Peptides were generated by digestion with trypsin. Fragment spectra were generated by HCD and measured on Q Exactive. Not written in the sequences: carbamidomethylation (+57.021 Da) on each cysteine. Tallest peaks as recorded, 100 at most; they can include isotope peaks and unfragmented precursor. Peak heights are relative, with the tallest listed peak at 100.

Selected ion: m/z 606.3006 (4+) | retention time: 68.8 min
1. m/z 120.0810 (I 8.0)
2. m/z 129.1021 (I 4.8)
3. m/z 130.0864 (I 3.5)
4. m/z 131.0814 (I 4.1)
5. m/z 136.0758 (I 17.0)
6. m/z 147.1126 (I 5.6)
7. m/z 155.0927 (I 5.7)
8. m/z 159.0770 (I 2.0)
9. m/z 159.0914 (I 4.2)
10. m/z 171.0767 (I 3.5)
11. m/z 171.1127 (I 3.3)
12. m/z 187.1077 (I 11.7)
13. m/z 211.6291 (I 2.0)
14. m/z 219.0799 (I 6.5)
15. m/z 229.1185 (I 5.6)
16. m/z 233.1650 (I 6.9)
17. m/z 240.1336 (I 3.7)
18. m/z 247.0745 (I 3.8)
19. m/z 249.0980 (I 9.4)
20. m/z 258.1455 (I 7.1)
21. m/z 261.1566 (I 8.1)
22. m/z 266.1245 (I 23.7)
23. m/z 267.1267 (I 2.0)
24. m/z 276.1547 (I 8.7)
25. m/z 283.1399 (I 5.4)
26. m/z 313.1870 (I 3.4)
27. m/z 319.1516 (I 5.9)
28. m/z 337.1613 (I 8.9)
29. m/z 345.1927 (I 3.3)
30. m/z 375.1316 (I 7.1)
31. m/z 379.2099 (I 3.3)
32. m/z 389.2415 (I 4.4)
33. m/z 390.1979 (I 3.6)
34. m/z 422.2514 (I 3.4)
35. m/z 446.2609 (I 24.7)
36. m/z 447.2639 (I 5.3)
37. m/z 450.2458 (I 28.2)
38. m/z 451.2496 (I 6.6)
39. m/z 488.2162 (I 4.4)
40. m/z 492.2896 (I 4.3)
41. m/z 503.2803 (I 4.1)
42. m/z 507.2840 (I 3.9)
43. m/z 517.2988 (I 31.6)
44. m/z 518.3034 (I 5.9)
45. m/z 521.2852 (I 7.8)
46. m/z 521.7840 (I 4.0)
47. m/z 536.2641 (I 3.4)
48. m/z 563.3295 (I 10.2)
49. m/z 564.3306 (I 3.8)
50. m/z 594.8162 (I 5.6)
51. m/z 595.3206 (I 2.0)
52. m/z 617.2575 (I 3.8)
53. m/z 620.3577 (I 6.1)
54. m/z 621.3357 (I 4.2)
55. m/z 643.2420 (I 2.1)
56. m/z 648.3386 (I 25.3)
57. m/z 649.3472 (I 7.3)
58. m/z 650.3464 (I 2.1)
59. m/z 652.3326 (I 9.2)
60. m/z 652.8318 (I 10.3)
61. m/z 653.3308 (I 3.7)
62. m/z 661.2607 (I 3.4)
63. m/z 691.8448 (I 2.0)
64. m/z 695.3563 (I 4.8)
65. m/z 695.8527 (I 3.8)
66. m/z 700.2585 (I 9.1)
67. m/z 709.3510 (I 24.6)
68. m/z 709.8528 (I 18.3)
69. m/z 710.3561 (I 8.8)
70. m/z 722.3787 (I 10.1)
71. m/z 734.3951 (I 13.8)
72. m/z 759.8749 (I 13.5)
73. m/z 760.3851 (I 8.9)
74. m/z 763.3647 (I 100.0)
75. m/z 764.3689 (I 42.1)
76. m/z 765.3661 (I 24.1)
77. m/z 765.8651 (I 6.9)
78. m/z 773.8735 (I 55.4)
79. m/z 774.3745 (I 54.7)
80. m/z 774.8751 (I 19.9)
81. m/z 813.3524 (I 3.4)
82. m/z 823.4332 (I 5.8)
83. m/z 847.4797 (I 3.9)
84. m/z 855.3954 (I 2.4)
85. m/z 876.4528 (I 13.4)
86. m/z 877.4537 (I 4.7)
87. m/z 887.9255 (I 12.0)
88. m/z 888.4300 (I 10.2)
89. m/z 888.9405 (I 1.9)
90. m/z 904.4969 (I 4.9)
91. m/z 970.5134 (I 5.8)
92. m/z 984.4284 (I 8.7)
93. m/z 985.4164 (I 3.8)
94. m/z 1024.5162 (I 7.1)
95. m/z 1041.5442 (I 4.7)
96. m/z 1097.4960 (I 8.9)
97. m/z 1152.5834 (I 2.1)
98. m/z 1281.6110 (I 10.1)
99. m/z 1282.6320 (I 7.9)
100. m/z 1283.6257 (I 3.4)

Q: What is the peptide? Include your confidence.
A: HQAILGNIGHFDNEIDMAGLEK (prob. 0.99)

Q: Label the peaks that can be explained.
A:
m/z 120.0810: imm F
m/z 129.1021: y1-H2O
m/z 130.0864: y1-NH3
m/z 147.1126: y1
m/z 171.1127: int(LG)
m/z 219.0799: int(DM-CO)
m/z 229.1185: int(ID)
m/z 247.0745: int(DM)
m/z 249.0980: b2-NH3
m/z 258.1455: y2-H2O
m/z 266.1245: b2
m/z 267.1267: b2 isotope
m/z 276.1547: y2
m/z 313.1870: int(QAI)
m/z 319.1516: b3-H2O
m/z 337.1613: b3
m/z 375.1316: int(DMAG)
m/z 389.2415: y3
m/z 422.2514: a4
m/z 446.2609: y4
m/z 447.2639: y4 isotope
m/z 450.2458: b4
m/z 451.2496: b4 isotope
m/z 517.2988: y5
m/z 518.3034: y5 isotope
m/z 521.2852: b10++
m/z 521.7840: b10++ isotope
m/z 563.3295: b5
m/z 564.3306: b5 isotope
m/z 594.8162: b11++
m/z 595.3206: b11++ isotope
m/z 620.3577: b6
m/z 648.3386: y6
m/z 649.3472: y6 isotope
m/z 650.3464: y6 2nd isotope
m/z 652.3326: b12++
m/z 652.8318: b12++ isotope
m/z 653.3308: b12++ 2nd isotope
m/z 709.3510: b13++
m/z 709.8528: b13++ isotope
m/z 710.3561: b13++ 2nd isotope
m/z 734.3951: b7
m/z 763.3647: y7
m/z 764.3689: y7 isotope
m/z 765.3661: y7 2nd isotope
m/z 773.8735: b14++
m/z 774.3745: b14++ isotope
m/z 774.8751: b14++ 2nd isotope
m/z 847.4797: b8
m/z 876.4528: y8
m/z 877.4537: y8 isotope
m/z 887.9255: b16++
m/z 888.4300: b16++ isotope
m/z 904.4969: b9

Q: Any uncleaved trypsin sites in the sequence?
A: No missed cleavages.

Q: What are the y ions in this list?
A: y1, y2, y3, y4, y5, y6, y7 and y8.